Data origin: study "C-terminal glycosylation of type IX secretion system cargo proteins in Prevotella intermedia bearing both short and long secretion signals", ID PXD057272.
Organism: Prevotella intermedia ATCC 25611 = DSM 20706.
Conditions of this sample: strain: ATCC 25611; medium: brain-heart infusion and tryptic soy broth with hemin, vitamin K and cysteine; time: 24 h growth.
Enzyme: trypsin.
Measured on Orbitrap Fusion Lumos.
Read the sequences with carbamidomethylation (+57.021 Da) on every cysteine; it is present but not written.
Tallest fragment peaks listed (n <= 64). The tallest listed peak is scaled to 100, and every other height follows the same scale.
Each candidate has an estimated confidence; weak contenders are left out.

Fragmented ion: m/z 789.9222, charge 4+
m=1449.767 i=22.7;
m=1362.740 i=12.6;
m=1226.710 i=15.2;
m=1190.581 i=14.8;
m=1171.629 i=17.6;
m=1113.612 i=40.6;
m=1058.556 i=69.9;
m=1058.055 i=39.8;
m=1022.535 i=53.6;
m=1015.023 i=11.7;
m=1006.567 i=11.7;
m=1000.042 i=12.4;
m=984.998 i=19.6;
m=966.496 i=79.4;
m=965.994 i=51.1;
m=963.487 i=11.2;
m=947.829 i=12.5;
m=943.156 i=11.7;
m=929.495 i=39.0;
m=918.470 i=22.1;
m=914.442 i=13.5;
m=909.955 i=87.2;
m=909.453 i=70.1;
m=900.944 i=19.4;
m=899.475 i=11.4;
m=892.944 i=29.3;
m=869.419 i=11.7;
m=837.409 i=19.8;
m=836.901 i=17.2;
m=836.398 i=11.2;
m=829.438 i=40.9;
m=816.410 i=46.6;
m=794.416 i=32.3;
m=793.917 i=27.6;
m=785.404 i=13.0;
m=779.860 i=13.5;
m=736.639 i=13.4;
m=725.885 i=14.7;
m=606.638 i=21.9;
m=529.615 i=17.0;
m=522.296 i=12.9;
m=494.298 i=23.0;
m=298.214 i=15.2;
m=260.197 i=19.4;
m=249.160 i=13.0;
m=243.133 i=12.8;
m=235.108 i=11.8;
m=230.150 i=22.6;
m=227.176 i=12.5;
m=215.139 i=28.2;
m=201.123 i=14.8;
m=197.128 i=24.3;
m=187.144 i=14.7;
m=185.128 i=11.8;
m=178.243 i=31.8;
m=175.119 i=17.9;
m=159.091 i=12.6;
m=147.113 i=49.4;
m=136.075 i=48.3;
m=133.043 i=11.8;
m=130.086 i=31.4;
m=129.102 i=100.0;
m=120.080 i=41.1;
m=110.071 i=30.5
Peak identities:
y1: 147.11
y2: 260.20
y4: 494.30
y8: 1006.57
y11: 1362.74
y12: 1449.77
y13 2+: 793.92
y13 3+: 529.62
y14 2+: 829.44
y15 2+: 909.45
y15 3+: 606.64
y16 2+: 965.99
y17 2+: 1022.54
y18 2+: 1058.06
y24 3+: 947.83
b2: 215.14
b7: 816.41
b8: 929.50
b10: 1113.61
b11: 1226.71
b25 3+: 966.50
y1-H2O: 129.10
y1-NH3: 130.09
y13-NH3 2+: 785.40
y15-NH3 2+: 900.94
b2-H2O: 197.13
a2: 187.14
internal-LA: 185.13
internal-LL: 227.18
internal-TK: 230.15
internal-YA: 235.11
internal-EL: 243.13
internal-LLA: 298.21
imm(H): 110.07
imm(C(cam)): 133.04
imm(Y): 136.08
y13 2+ isotope: 794.42
y15 2+ isotope: 909.96
y18 2+ isotope: 1058.56
Best candidate: LTTKENELLALLCAHSNEILQRDYALK
Chance of being right: 99%
Modifications: only the fixed ones; Elemental formula: C138H230N38O44S; Precursor error: -1.6 ppm; Cleavages seen: 16 of 26; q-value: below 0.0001; Observed mass: 3155.660 Da